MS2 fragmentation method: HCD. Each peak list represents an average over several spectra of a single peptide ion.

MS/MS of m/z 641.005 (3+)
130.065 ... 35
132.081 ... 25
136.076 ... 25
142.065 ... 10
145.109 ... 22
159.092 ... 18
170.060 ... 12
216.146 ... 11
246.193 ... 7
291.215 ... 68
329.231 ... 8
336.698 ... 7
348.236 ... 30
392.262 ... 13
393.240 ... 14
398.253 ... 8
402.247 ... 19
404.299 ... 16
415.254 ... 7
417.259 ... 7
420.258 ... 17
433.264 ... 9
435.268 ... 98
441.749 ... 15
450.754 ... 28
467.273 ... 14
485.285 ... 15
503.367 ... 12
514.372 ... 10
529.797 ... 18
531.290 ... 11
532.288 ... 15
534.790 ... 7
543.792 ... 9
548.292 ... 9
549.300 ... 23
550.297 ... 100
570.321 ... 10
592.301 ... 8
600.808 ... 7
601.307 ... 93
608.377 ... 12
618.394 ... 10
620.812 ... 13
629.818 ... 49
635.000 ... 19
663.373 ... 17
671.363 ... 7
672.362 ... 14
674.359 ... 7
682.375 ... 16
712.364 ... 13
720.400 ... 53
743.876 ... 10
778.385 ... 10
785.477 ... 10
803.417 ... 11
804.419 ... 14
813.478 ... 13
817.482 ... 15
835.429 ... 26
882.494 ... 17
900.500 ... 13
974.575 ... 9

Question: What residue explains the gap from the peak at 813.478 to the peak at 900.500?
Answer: The residue matching the gap of 87.022 is serine (S), residue mass 87.032.

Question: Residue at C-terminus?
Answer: K = lysine.

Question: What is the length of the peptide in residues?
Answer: Residue count: 15.

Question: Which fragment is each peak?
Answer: 291.22 is y(1)+ +K[iTRAQ4plex]; 348.24 is y(2)+ +G; 435.27 is y(3)+ +S; 550.30 is y(4)+ +D; 663.37 is y(5)+ +L; 720.40 is y(6)+ +G; 835.43 is y(7)+ +D; 415.25 is b(2)+ +[iTRAQ4plex]-NR; 813.48 is b(6)+; 900.50 is b(7)+ +S; 450.75 is b(7)++; 543.79 is b(8)++ +W; 601.31 is b(9)++ +D; 629.82 is b(10)++ +G; 743.88 is b(12)++ +LD; 417.26 is y(3)-H2O+; 532.29 is y(4)-H2O+; 682.38 is b(5)-H2O+; 882.49 is b(7)-H2O+; 441.75 is b(7)-H2O++; 534.79 is b(8)-H2O++; 592.30 is b(9)-H2O++; 620.81 is b(10)-H2O++; 778.39 is b(13)-H2O++; 785.48 is a(6)+; 635.00 is p-H2O+++; 159.09 is imm. W; 145.11 is whole tag

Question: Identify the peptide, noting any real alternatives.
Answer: [iTRAQ4plex]-NRPTSISWDGLDSGK[iTRAQ4plex]
Est. probability: 99%
Alternatives: none in contention

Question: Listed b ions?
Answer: b2, b6, b7, b8, b9, b10 and b12.

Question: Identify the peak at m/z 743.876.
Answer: The peak at m/z 743.876 is assigned to b(12)++, which represents the first 12 residues (NRPTSISWDGLD), charge 2+.